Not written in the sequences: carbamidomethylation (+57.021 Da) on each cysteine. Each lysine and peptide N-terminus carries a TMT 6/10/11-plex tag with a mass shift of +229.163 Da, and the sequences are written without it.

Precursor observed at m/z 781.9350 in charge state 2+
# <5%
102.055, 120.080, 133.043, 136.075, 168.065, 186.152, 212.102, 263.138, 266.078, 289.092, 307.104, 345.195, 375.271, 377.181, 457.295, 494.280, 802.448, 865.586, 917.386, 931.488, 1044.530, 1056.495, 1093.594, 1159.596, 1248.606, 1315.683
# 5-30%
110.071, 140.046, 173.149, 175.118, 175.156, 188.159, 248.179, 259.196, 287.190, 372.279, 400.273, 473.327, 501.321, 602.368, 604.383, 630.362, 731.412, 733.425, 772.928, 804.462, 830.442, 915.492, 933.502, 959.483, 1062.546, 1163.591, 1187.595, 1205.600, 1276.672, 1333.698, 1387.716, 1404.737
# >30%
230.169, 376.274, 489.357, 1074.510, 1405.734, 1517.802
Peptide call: GLTEEAEDIK
Confidence in the match: 0.99
Modified residues: only the fixed ones | Formula: C62[13C]8H117N13[15N]2O24 | Calculated monoisotopic mass: 1561.8605 Da | Error: -3.2 ppm | Backbone bonds with an ion: 9 of 9 | Measured neutral mass: 1561.855 Da | Specificity: one end was not made by the enzyme
Fragment matches:
- y1, 376.274
- y2, 489.357
- y3, 604.383
- y4, 733.425
- y5, 804.462
- y6, 933.502
- y7, 1062.546
- y8, 1163.591
- y9, 1276.672
- b1, 287.190
- b2, 400.273
- b3, 501.321
- b4, 630.362
- b6, 830.442
- b7, 959.483
- b8, 1074.510
- b9, 1187.595
- y6-H2O, 915.492
- y7-H2O, 1044.530
- b8-H2O, 1056.495
- a1, 259.196
- a2, 372.279
- a3, 473.327
- a4, 602.368
- a6, 802.448
- a7, 931.488
- a9, 1159.596
- precursor-H2O^2, 772.928
- immonium E, 102.055
- intact tag, 230.169

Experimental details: Sample origin: Nematostella vectensis. The sample: material: decellularized mesoglea (extracellular matrix). Proteolytic enzyme: trypsin. Instrument used: Q Exactive.